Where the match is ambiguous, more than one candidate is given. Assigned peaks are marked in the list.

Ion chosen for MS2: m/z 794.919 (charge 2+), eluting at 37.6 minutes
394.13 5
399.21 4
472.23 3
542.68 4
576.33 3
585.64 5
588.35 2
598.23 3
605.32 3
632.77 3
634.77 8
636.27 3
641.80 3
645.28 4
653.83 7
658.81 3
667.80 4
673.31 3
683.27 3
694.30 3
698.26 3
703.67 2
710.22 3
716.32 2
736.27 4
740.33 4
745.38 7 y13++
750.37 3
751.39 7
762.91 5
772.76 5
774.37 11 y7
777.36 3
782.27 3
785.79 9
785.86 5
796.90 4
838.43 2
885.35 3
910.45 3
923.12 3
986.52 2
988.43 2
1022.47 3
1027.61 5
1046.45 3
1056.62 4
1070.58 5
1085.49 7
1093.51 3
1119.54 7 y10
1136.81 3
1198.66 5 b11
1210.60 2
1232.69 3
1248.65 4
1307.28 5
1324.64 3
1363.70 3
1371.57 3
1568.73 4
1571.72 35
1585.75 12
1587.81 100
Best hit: VKEIVM(ox)VTQGPSER (90%)
Matched intensity: 8%
Bond coverage: 4 of 13
Order not shown by the fragments: K2-I4, V5-V7, T8-P11, S12-R14

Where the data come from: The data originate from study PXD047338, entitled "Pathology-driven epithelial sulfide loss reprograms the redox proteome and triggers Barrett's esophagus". organism=Homo sapiens. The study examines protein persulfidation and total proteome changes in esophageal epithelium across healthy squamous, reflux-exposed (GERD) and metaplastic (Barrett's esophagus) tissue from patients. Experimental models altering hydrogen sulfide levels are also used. Experimental condition: material: esophageal biopsy. Proteins were subjected to digestion with trypsin. Acquired on timsTOF Pro 2.